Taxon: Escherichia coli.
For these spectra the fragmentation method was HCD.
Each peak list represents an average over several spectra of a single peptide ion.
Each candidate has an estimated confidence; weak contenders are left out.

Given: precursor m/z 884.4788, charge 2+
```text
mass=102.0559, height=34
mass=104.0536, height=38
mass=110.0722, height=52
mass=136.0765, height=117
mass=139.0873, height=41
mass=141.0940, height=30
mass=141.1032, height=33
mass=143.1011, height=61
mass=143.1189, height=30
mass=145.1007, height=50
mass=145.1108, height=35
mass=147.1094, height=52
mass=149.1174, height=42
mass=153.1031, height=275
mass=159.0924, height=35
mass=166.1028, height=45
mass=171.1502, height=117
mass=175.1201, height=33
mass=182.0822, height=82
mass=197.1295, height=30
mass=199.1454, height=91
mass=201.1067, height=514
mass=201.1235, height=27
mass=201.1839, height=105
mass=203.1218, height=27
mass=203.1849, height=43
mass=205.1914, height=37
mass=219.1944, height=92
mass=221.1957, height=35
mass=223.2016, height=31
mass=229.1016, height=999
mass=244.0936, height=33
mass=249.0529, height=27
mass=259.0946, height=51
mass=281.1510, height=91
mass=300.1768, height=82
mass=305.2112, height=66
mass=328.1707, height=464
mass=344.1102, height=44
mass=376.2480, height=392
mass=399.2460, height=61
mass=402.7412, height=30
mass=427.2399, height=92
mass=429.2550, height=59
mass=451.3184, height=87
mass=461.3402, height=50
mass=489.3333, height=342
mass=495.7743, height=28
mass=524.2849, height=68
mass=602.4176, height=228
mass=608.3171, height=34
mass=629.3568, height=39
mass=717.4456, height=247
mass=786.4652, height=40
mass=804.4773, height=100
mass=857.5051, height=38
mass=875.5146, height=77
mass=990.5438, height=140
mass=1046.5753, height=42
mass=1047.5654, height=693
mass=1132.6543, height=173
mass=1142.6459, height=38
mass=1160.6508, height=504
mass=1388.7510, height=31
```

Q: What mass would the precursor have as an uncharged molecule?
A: 1766.943 Da, found by subtracting 1.00728 from the m/z and multiplying the difference by 2.

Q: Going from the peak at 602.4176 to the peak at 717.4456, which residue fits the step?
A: Measured gap 115.0280 versus residue mass 115.0269: a match to aspartate (D).

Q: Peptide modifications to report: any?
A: Modified: yes (an iTRAQ 8-plex tag on the N-terminus).

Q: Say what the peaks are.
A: 104.0536 imm(M), 136.0765 imm(Y), 171.1502 internal VV-CO, 182.0822 y1, 199.1454 internal VV, 201.1067 internal PM-CO, 229.1016 internal PM, 244.0936 internal ADG, 281.1510 y2, 305.2112 intact tag, 328.1707 internal PMV, 376.2480 b1, 427.2399 internal PMVV, 461.3402 a2, 489.3333 b2, 602.4176 b3, 608.3171 y5, 717.4456 b4, 786.4652 b5-H2O, 804.4773 b5, 857.5051 b6-H2O, 875.5146 b6, 990.5438 b7, 1047.5654 b8, 1132.6543 a9, 1142.6459 b9-H2O, 1160.6508 b9, 1388.7510 b11

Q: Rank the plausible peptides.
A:
#1 (+304.21)-AIIDSADGLPMVVY, 99%

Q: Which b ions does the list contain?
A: b1, b2, b3, b4, b5, b6, b7, b8, b9 and b11.

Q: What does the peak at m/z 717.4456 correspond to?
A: m/z 717.4456, ion b4, the first 4 residues (AIID), charge 1+.

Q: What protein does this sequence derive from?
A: N-acetylneuraminate lyase (nanA, P0A6L4), residues 124 to 137.